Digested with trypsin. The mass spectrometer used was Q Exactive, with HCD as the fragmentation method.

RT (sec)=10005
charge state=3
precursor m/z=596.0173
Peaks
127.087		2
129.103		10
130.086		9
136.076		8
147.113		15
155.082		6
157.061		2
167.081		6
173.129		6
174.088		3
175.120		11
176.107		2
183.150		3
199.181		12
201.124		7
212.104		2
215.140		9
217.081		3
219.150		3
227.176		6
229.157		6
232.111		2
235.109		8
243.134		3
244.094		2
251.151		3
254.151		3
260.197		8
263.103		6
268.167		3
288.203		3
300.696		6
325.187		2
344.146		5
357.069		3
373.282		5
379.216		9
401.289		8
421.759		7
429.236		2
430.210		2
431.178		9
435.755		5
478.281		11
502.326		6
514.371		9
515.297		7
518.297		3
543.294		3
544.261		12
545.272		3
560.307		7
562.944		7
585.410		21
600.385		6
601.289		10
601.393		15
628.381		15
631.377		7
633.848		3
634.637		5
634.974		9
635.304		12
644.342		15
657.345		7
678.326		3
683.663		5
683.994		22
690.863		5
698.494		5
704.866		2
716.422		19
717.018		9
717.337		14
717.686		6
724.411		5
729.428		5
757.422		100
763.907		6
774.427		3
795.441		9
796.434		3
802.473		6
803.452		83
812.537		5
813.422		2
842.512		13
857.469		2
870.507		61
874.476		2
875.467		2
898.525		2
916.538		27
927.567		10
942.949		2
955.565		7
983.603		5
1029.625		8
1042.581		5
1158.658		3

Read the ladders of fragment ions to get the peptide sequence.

A neutral mass of 1785.030 Da follows from the precursor at m/z 596.0173 with charge 3+.

y ladder (C-terminus first), start = water + proton (19.018):
y1 147.113: +128.095 = K
y2 260.197: +113.084 = L/I
y3 373.282: +113.085 = L/I
y4 502.326: +129.044 = possibly E
y5 601.393: +99.067 = V
y6 716.422: +115.029 = D
y7 803.452: +87.030 = S
y8 916.538: +113.086 = L/I
y9 1029.625: +113.087 = L/I
y10 1158.658: +129.033 = E
Remainder from the last y ion to MH+: 627.38 = an open gap

b series from the N-terminal end, starting value H+ (1.007):
b2 201.124: +200.117 = a gap that could be L/I + S, or T + V
b 515.297: +314.173 = a gap that could be K + W
b 628.381: +113.084 = L/I
b 757.422: +129.041 = E
b 870.507: +113.085 = L/I

Partial sequence: [200.117][314.173]LELLSDV[129.044]LLK. Any L could be I.

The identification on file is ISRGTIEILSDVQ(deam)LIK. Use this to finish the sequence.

- IS: calculated 200.116, observed 200.117
- RGT: calculated 314.170, observed 314.173
- Q(deam): calculated 129.043, observed 129.044
Peptide mass: 1785.025 Da (calculated).

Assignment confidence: 99%
Assigned peaks: 757.422 b_7, 803.452 y_7, 870.507 b_8, 916.538 y_8, 716.422 y_6, 628.381 b_6, 601.393 y_5, 147.113 y_1, 842.512 a_8, 199.181 IL-CO internal, 129.103 y_1-H2O, 215.140 TI internal, 379.216 b_7++, 130.086 y_1-NH3, 431.178 SDVQ(deam) internal, 1029.625 y_9, 260.197 y_2, 201.124 b_2, 515.297 b_5, 227.176 IL internal, 173.129 a_2, 600.385 a_6, 502.326 y_4, 435.755 b_8++, 373.282 y_3, 344.146 DVQ(deam) internal, 729.428 a_7, 1158.658 y_10, 243.134 IE internal, 898.525 y_8-H2O, 429.236 ILSD internal